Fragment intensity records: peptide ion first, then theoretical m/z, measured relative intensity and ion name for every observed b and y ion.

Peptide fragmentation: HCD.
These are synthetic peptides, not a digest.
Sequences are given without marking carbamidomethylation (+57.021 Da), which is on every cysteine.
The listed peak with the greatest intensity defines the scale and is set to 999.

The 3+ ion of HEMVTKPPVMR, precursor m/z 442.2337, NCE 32
pk 175.119 220 "y1"
pk 251.644 170 "y4 2+"
pk 267.109 450 "b2"
pk 299.636 9 "b5 2+"
pk 300.170 728 "y5 2+"
pk 306.159 40 "y2"
pk 364.218 11 "y6 2+"
pk 398.149 257 "b3"
pk 405.228 75 "y3"
pk 412.210 80 "b7 2+"
pk 497.218 248 "b4"
pk 502.281 999 "y4"
pk 510.271 6 "b9 2+"
pk 575.791 119 "b10 2+"
pk 594.317 16 "y10 2+"
pk 598.265 94 "b5"
pk 599.333 883 "y5"
pk 726.360 39 "b6"
pk 727.428 40 "y6"
pk 828.476 39 "y7"

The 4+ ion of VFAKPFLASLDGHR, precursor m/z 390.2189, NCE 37
pk 156.593 71 "y2 2+"
pk 175.119 406 "y1"
pk 185.103 73 "y3 2+"
pk 242.617 37 "y4 2+"
pk 247.144 39 "b2"
pk 299.159 31 "y5 2+"
pk 312.178 85 "y2"
pk 318.181 8 "b3"
pk 342.675 21 "y6 2+"
pk 369.199 999 "y3"
pk 484.226 531 "y4"
pk 556.796 10 "y10 2+"
pk 597.310 167 "y5"
pk 656.362 7 "y12 2+"
pk 684.342 324 "y6"
pk 690.397 9 "b6"
pk 755.379 279 "y7"
pk 868.464 147 "y8"
pk 1015.532 71 "y9"
pk 1112.585 21 "y10"

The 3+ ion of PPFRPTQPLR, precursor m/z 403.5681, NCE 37
pk 175.119 557 "y1"
pk 193.132 14 "y3 2+"
pk 195.113 10 "b2"
pk 249.645 6 "b4 2+"
pk 257.161 2 "y4 2+"
pk 288.203 27 "y2"
pk 342.181 19 "b3"
pk 348.695 3 "b6 2+"
pk 356.211 81 "y6 2+"
pk 385.256 206 "y3"
pk 412.724 44 "b7 2+"
pk 434.262 76 "y7 2+"
pk 461.251 5 "b8 2+"
pk 498.282 9 "b4"
pk 507.796 265 "y8 2+"
pk 513.314 36 "y4"
pk 517.793 2 "b9 2+"
pk 556.322 999 "y9 2+"
pk 614.362 40 "y5"
pk 696.383 7 "b6"
pk 711.415 468 "y6"
pk 824.441 17 "b7"
pk 867.516 3 "y7"

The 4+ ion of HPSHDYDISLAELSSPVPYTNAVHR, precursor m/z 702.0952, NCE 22
pk 175.119 44 "y1"
pk 369.154 30 "b6 2+"
pk 426.667 138 "b7 2+"
pk 479.249 323 "y8 2+"
pk 483.209 160 "b8 2+"
pk 493.569 50 "b13 3+"
pk 526.725 344 "b9 2+"
pk 577.309 311 "y10 2+"
pk 583.267 370 "b10 2+"
pk 585.313 40 "y16 3+"
pk 618.786 637 "b11 2+"
pk 620.825 498 "y11 2+"
pk 664.341 999 "y12 2+"
pk 683.307 927 "b12 2+"
pk 720.883 612 "y13 2+"
pk 739.849 310 "b13 2+"
pk 783.365 139 "b14 2+"
pk 785.405 866 "y14 2+"
pk 820.923 978 "y15 2+"
pk 852.327 59 "b7"
pk 877.465 162 "y16 2+"
pk 920.981 266 "y17 2+"
pk 957.490 326 "y8"
pk 965.411 126 "b8"
pk 1052.443 48 "b9"
pk 1153.611 51 "y10"